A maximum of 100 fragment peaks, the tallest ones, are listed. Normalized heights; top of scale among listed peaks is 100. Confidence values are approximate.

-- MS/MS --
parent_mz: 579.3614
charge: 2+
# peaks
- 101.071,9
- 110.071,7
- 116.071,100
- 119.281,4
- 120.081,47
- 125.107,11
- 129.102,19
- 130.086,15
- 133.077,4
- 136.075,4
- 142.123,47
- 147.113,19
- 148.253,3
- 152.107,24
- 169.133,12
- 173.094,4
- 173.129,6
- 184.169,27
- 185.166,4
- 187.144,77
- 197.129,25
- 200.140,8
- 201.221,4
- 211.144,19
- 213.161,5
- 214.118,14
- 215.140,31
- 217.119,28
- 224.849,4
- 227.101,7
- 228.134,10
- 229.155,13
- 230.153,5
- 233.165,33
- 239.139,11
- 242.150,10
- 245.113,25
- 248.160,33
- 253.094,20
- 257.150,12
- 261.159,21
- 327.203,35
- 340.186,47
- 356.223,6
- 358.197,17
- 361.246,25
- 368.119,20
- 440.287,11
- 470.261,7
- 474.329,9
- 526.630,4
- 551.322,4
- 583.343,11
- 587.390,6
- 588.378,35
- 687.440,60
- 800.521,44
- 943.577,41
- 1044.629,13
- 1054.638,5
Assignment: LTE[Methyl]LVNILTK, 0.90
Modifications: methylation on E3
Formula: C53H96N12O16
Backbone bonds with an ion: 9 of 9
Matched peaks:
ion	m/z
y1-H2O	129.102
y1-NH3	130.086
y1	147.113
int. LV-CO	185.166
a2	187.144
b2-H2O	197.129
int. NI-CO	200.140
int. LV	213.161
int. VN	214.118
b2	215.140
int. TE[Methyl]-CO	217.119
int. TE[Methyl]-H2O	227.101
int. NI	228.134
int. E[Methyl]L-CO	229.155
y2-H2O	230.153
int. E[Methyl]L-H2O	239.139
int. TE[Methyl]	245.113
y2	248.160
int. E[Methyl]L	257.150
int. LVN	327.203
b3-H2O	340.186
b3	358.197
y3	361.246
int. LVNI	440.287
int. E[Methyl]LVN	470.261
y4	474.329
y5	588.378
y6	687.440
y7	800.521
y8	943.577
y9	1044.629

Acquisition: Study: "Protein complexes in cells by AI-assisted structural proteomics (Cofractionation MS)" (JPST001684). Derived from Bacillus subtilis subsp. subtilis str. 168. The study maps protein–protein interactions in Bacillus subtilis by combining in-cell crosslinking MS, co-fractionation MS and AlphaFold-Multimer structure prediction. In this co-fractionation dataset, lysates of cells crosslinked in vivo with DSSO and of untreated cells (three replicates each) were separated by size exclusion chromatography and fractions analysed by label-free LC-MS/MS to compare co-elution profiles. Sample details: strain: 168. Enzymatic digestion was performed using trypsin. The mass spectrometer was Q Exactive.